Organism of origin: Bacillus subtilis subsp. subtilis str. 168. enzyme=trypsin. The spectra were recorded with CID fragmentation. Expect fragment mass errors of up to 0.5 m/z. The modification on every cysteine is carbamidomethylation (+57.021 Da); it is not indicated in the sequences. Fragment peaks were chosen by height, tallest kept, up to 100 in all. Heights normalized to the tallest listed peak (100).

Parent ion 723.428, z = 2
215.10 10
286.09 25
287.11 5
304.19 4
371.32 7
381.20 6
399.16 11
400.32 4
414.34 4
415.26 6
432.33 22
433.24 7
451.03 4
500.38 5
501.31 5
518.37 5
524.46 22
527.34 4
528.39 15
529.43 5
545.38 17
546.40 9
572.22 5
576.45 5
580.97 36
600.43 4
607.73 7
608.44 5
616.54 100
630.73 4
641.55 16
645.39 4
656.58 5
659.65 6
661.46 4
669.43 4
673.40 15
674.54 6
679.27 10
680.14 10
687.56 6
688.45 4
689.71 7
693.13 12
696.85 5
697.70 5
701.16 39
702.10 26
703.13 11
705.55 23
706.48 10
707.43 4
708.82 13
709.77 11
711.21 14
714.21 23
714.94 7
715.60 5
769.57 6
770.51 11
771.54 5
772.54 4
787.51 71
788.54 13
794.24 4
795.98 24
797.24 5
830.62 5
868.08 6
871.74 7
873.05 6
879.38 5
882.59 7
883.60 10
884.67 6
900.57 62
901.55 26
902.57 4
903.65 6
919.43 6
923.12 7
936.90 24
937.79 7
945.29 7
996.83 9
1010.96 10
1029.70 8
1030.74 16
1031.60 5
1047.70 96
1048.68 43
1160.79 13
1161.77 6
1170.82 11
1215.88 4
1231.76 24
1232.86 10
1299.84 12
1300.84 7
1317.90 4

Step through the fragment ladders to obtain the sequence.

The 2+ precursor at m/z 723.428 corresponds to a neutral mass of 1444.841 Da.

y series, C-terminal end first, starting from the mass of water plus a proton (19.018):
y? 432.33: +413.31 = a gap of unknown composition
y? 545.38: +113.05 = L/I
y? 673.40: +128.02 = K/Q
y? 787.51: +114.11 = N
y? 900.57: +113.06 = L/I
y? 1047.70: +147.13 = F
y? 1160.79: +113.09 = L/I
y? 1231.76: +70.97 = A
What is left from the last y ion to MH+: 214.09 = a mass that would fit D + V, or L/I + T

The b ions, taken from the N-terminus, build up from a proton (1.007):
b2 215.10: +214.09 = a mass that would fit D + V, or L/I + T
b3 286.09: +70.99 = A
b4 399.16: +113.07 = L/I
b5 546.40: +147.24 = F
b? 1170.82: +624.42 = a gap of unknown composition
b? 1299.84: +129.02 = E
Interval from the last b ion to the full peptide (MH+ less H2O): 128.00 = K/Q

Across the two ladders, b 1170.82 to the complement of y 432.33: 156.29 = R

Result: [214.09]ALFLN(K/Q)LRE(K/Q), incomplete where a mass is shown. Each L may be isoleucine.

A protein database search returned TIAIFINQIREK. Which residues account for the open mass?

214.09: TI, 214.132 by calculation
Whole peptide: calculated 1444.840 Da, measured 1444.841.

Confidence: 99%
Assigned peaks: b2 = 215.10; b3 = 286.09; a4 = 371.32; b4-H2O = 381.20; b4 = 399.16; b4 13C = 400.32; y3-H2O = 414.34; y3-NH3 = 415.26; y3 = 432.33; y3 13C = 433.24; a5 = 518.37; y8 2+ = 524.46; y4-H2O = 527.34; b5-H2O or y4-NH3 = 528.39; y4 = 545.38; b5 = 546.40; y9 2+ = 580.97; y10 2+ = 616.54; y5 = 673.40; y5 13C = 674.54; y6-H2O = 769.57; y6-NH3 = 770.51; y6-NH3 13C = 771.54; y6 = 787.51; y6 13C = 788.54; y7-H2O = 882.59; b8-H2O or y7-NH3 = 883.60; y7 = 900.57; y8-H2O = 1029.70; y8 = 1047.70; y8 13C = 1048.68; y9 = 1160.79; y9 13C = 1161.77; b10 = 1170.82; y10 = 1231.76; y10 13C = 1232.86; b11 = 1299.84; b11 13C = 1300.84